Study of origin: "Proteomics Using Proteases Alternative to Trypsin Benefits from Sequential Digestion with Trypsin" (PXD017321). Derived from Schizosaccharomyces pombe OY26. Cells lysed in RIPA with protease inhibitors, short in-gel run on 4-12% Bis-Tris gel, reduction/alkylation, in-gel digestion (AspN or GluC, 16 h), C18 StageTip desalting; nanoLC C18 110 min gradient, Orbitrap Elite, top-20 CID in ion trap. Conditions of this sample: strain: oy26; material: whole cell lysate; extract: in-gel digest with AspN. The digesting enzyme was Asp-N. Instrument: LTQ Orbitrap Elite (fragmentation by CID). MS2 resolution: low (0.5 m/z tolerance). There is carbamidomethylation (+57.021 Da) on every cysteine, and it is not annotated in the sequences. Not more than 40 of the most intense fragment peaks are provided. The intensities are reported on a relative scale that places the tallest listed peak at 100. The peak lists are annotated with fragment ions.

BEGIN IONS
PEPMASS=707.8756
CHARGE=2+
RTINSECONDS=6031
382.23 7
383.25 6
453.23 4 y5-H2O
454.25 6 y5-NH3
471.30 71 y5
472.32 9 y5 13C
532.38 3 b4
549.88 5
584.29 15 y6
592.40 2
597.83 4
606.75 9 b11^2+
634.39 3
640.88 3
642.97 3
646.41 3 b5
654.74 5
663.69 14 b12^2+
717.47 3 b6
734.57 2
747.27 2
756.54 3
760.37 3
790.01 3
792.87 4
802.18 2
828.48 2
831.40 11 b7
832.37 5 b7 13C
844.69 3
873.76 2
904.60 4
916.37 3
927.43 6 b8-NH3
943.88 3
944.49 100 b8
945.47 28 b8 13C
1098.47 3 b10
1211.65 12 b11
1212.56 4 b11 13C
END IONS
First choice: DFLRNANLPGLNA
Certainty: 0.99
Competing matches: none
Modified residues: none; Chemical formula: C62H99N19O19; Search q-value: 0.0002; Source protein: Lysophospholipase 1 (plb1, P78854); Residues: 91-103; Organism: Schizosaccharomyces pombe; Observed mass: 1413.737 Da; Order not fixed by the main ion series: D1-R4, P9-G10